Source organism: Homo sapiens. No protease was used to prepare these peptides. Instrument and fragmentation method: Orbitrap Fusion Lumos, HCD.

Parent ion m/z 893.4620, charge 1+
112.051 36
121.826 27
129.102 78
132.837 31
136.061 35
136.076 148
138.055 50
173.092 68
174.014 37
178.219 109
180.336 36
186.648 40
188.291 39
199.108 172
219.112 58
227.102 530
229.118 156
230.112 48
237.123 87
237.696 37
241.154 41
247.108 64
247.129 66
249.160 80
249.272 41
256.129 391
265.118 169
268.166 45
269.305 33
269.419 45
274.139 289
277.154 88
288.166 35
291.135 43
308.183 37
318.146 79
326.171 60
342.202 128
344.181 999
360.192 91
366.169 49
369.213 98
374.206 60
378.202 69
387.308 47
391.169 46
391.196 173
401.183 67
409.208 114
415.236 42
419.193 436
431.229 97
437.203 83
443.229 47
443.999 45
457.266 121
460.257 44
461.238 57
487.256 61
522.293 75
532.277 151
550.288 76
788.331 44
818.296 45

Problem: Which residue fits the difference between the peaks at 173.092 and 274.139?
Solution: The two peaks differ by 101.047; this matches threonine (T), residue mass 101.048.

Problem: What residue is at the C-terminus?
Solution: Valine, symbol V.

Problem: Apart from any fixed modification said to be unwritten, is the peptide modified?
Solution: No modification to report.

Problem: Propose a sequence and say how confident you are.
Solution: TATYLPEV, probability 99%

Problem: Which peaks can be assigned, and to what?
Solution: 136.076 is Imm-Y; 173.092 is b2+; 229.118 is y2-H2O+; 247.129 is y2+; 274.139 is b3+; 326.171 is y3-H2O+; 344.181 is y3+; 360.192 is internal TYL-H2O; 374.206 is internal YLP; 378.202 is internal TYL; 409.208 is a4+; 419.193 is b4-H2O+; 437.203 is b4+; 457.266 is y4+; 522.293 is a5+; 532.277 is b5-H2O+; 550.288 is b5+

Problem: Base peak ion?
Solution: m/z: 344.181 | Ion: y3+ | Description: the last 3 residues (PEV), charge 1+

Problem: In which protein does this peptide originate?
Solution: Nuclear protein AMMECR1 (AMMECR1, Q9Y4X0), residues 252 to 259; number of other genes with the same peptide: 1.

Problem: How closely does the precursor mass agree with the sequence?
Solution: Error +0.6 ppm vs. calculated m/z 893.4615.